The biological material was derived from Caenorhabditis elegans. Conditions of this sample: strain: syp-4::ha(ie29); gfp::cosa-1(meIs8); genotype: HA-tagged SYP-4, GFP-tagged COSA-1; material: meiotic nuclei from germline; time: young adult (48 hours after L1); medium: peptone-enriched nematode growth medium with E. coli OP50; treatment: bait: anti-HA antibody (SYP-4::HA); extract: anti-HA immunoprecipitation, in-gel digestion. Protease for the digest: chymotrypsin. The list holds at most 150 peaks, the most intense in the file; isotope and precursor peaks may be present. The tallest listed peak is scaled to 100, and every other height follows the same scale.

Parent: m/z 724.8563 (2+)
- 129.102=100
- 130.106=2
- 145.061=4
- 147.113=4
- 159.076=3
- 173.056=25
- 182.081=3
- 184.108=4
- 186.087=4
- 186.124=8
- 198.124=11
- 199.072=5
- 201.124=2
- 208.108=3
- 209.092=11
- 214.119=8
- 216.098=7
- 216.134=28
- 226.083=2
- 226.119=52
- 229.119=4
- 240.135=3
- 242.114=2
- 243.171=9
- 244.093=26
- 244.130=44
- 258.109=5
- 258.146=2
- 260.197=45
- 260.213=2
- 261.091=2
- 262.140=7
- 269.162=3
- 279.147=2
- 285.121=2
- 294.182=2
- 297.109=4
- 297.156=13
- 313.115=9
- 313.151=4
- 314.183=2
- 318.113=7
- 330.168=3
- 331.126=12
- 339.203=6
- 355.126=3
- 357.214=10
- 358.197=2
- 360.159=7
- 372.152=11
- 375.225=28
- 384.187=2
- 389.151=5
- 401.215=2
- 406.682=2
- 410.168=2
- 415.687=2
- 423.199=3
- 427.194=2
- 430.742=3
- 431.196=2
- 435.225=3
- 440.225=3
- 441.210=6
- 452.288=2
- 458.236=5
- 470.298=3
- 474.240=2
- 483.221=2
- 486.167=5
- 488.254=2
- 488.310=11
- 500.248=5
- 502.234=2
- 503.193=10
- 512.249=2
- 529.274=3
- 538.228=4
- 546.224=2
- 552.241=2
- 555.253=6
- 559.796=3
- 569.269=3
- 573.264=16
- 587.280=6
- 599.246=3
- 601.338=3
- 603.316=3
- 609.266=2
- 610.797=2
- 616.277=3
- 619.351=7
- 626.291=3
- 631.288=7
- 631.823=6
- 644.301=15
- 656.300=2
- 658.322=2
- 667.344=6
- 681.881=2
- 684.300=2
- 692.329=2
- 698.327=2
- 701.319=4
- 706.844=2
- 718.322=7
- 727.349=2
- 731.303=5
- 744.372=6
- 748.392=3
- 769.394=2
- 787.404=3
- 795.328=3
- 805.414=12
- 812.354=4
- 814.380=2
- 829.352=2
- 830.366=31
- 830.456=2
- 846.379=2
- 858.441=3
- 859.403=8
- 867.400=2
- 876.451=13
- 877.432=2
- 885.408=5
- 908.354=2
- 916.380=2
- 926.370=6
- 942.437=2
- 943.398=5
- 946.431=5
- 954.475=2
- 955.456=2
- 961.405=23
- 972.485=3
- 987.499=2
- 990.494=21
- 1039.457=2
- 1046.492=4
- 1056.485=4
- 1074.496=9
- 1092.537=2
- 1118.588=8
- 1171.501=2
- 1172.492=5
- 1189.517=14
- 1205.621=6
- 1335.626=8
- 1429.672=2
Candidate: DGASKNAGEMIDKL
Posterior probability: 0.99
Elemental formula: C59H101N17O23S
Monoisotopic mass: 1447.6977 Da
Precursor error: +0.2 ppm
Explained intensity: 57%
Bond coverage: 12 of 13
Peptide ends: one end was not made by the enzyme
Fragment assignments:
- y2, 260.197
- y3, 375.225
- y4, 488.310
- y5, 619.351
- y6, 748.392
- y7, 805.414
- y8, 876.451
- y9, 990.494
- y10, 1118.588
- y10^2+, 559.796
- y11, 1205.621
- y11^2+, 603.316
- y13^2+, 667.344
- b2, 173.056
- b3, 244.093
- b4, 331.126
- b6, 573.264
- b7, 644.301
- b8, 701.319
- b9, 830.366
- b9^2+, 415.687
- b10, 961.405
- b11, 1074.496
- b12, 1189.517
- y2-NH3, 243.171
- y3-H2O, 357.214
- y3-NH3, 358.197
- y4-H2O, 470.298
- y5-H2O, 601.338
- y7-H2O, 787.404
- y8-H2O, 858.441
- y9-H2O, 972.485
- b3-H2O, 226.083
- b4-H2O, 313.115
- b5-H2O, 441.210
- b6-H2O, 555.253
- b7-H2O, 626.291
- b8-NH3, 684.300
- b9-H2O, 812.354
- b9-H2O^2+, 406.682
- b10-H2O, 943.398
- b11-H2O, 1056.485
- b12-H2O, 1171.501
- b12-NH3, 1172.492
- a2, 145.061
- a3, 216.098
- a11, 1046.492
- internal AS, 159.076
- internal NA, 186.087
- internal SK-H2O, 198.124
- internal ID-CO, 201.124
- internal SK, 216.134
- internal ID, 229.119
- internal DK, 244.130
- internal AGE, 258.109
- internal EM, 261.091
- internal KNA, 314.183
- internal GEM, 318.113
- internal MID, 360.159
- internal NAGE, 372.152
- internal AGEM, 389.151
- internal ASKN, 401.215
- internal GEMI, 431.196
- internal MIDK, 488.254